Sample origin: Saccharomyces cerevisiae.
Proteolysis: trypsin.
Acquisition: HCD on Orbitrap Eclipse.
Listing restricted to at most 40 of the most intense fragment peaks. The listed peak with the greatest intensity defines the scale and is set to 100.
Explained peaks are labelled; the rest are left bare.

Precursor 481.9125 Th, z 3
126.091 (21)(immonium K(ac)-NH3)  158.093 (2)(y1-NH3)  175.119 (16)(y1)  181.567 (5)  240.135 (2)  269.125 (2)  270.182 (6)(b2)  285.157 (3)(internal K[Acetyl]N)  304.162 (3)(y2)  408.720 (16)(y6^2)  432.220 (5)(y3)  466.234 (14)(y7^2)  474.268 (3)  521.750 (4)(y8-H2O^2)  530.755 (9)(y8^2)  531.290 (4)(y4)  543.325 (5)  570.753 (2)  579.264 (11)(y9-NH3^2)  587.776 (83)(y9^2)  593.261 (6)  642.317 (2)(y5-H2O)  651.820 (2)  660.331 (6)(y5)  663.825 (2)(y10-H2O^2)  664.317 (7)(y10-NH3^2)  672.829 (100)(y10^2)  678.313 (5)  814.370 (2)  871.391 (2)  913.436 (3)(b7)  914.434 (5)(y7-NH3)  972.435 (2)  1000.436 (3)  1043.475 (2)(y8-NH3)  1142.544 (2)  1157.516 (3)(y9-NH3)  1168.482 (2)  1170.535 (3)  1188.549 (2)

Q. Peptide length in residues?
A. Residue count: 11.

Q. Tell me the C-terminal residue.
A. Arginine, written R.

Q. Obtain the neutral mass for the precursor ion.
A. From (m/z − 1.00728) × 3 we get 1442.716 Da.

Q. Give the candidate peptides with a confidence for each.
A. VK[Acetyl]NEDREVQER
Certainty: near certain, 99%
Runners-up: none found

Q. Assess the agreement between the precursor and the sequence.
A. Taking 481.9111 as the calculated m/z, the error equals +3.0 ppm.